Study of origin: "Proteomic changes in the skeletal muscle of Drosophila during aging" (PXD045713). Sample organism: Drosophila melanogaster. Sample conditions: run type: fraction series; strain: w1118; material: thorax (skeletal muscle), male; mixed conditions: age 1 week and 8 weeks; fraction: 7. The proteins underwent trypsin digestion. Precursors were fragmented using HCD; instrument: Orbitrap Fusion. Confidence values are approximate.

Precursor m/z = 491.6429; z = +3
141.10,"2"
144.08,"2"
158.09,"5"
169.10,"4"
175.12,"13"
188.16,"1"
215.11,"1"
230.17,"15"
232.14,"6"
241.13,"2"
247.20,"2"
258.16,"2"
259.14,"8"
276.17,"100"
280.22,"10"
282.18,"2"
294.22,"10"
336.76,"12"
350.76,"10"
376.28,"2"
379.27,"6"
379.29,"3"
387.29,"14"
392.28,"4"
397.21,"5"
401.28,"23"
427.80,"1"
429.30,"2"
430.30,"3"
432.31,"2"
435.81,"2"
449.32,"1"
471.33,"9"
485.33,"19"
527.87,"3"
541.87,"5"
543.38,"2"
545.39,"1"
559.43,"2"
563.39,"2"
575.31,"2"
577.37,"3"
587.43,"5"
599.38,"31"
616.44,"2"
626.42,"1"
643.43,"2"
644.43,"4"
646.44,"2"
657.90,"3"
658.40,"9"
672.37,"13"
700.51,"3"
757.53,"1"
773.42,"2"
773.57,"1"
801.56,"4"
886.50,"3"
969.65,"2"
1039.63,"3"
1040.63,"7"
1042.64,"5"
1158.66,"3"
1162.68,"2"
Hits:
#1 [+229.1629]-K[+229.1629]LTPALDTR, probability 0.99
Backbone bonds with an ion: 8 of 8
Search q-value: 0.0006
Residues the ladder does not order: none
Identified fragments: 276.17 (y2) | 599.38 (b7++) | 401.28 (b3++) | 485.33 (b5++) | 230.17 (whole tag) | 175.12 (y1) | 672.37 (y6) | 350.76 (b2++) | 294.22 (b1++) | 259.14 (y2-NH3) | 397.21 (PALD internal) | 158.09 (y1-NH3) | 587.43 (b1) | 541.87 (b6++) | 169.10 (PA internal) | 392.28 (b3-H2O++) | 801.56 (b3) | 700.51 (b2) | 886.50 (y8) | 773.42 (y7) | 258.16 (y2-H2O) | 575.31 (y5) | 282.18 (PAL internal) | 141.10 (PA-CO internal) | 969.65 (b5) | 559.43 (a1) | 773.57 (a3)